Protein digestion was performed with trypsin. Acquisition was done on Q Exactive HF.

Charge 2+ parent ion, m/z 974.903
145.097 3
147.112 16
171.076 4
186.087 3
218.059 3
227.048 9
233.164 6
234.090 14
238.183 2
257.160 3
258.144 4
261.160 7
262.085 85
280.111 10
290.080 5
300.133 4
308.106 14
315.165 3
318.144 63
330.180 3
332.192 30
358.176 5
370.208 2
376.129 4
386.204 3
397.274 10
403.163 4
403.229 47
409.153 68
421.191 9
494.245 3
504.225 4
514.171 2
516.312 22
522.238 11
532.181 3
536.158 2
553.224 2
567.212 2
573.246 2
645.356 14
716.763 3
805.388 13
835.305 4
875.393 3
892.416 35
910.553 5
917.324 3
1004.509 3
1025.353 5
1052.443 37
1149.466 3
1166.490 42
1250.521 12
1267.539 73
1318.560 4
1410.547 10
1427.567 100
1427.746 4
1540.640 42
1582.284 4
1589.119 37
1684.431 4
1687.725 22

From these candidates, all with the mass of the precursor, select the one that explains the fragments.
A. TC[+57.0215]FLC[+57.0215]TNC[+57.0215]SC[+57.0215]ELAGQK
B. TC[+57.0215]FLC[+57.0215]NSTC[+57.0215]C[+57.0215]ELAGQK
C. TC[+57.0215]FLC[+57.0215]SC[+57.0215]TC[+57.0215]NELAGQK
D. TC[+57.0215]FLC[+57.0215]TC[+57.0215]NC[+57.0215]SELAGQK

A, namely TC[+57.0215]FLC[+57.0215]TNC[+57.0215]SC[+57.0215]ELAGQK. The number of matched b and y ions is 16 for A, 13 for B, 12 for C and 14 for D.

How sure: 0.99
What each peak is: 147.112: y1, 332.192: y3, 403.229: y4, 516.312: y5, 645.356: y6, 805.388: y7, 892.416: y8, 1052.443: y9, 1166.490: y10, 1267.539: y11, 1427.567: y12, 1540.640: y13, 1687.725: y14, 262.085: b2, 409.153: b3, 522.238: b4, 257.160: y2-H2O, 258.144: y2-NH3, 315.165: y3-NH3, 386.204: y4-NH3, 875.393: y8-NH3, 1149.466: y10-NH3, 1250.521: y11-NH3, 1410.547: y12-NH3, 504.225: b4-H2O, 234.090: a2, 494.245: a4, 186.087: int GQ, 233.164: int FL-CO, 261.160: int FL, 280.111: int C[+57.0215]F-CO, 290.080: int C[+57.0215]E, 308.106: int C[+57.0215]F, 370.208: int LAGQ, 376.129: int C[+57.0215]TN, 403.163: int C[+57.0215]EL, 421.191: int C[+57.0215]FL, 536.158: int C[+57.0215]TNC[+57.0215]